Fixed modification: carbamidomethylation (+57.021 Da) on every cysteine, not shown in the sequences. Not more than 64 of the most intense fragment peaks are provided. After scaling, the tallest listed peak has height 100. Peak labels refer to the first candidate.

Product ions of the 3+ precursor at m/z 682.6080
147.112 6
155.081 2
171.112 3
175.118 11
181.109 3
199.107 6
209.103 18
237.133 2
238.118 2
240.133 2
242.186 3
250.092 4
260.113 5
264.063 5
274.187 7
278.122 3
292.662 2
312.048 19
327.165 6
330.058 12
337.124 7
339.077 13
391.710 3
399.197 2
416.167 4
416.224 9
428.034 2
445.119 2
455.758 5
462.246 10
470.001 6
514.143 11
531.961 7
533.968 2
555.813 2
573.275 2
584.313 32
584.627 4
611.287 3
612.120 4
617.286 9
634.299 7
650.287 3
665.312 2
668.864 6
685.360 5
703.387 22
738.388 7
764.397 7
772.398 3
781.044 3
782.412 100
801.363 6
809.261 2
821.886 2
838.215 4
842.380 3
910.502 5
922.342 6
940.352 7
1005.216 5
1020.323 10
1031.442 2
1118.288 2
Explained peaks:
| m/z | ion |
|---|---|
| 175.12 | y1 +R |
| 416.22 | y4 +PGS |
| 584.31 | y6 +PA |
| 292.66 | y6^2 |
| 685.36 | y7 +T |
| 782.41 | y8 +P |
| 391.71 | y8^2 |
| 910.50 | y9 +K |
| 455.76 | y9^2 |
| 555.81 | y11^2 +SL |
| 668.86 | y13^2 +PE |
| 209.10 | b2 +HA |
| 399.20 | y4-NH3 |
| 764.40 | y8-H2O |
| 278.12 | b3-H3PO4 |
| 445.12 | b4-H3PO4 |
| 612.12 | b5-H3PO4 |
| 838.22 | b7-H3PO4 |
| 1005.22 | b8-H2O |
| 1118.29 | b9-H2O |
| 181.11 | a2 |
| 155.08 | int(PG) |
| 171.11 | int(PT-CO) |
| 199.11 | int(PT) |
| 242.19 | int(LK) |
Call: HAS(ph)S(ph)S(ph)PESLKPTPAPGSR (99%)
Mods: phosphorylation on S3, phosphorylation on S4 and phosphorylation on S5
Calculated mass: 2044.8058 Da
Backbone bonds with an ion: 9 of 17
Source protein: Serine/arginine repetitive matrix 2 (Srrm2, A0A8I6A2Y2)
Protein's organism: Rattus norvegicus
Order not fixed by the main ion series: H1-A2, P6-E7, S8-L9, P13-A14, P15-S17

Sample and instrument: The study covers Macaca mulatta and Rattus norvegicus. The study develops an antibody-free, single-shot LC-MS/MS method to profile phosphorylation across the whole heat-stable tau protein, first in young versus aged rat frontal cortex and then in rhesus macaque prefrontal cortex. Macaques of different ages, young (<18 years) and aged (>18 years), including an aged animal with known low tau phosphorylation, were analysed. Each sample was run as total lysate and after TiO2 phosphopeptide enrichment, using either DTT or TCEP reduction. The peptides result from digestion with trypsin. Instrument used: Q Exactive.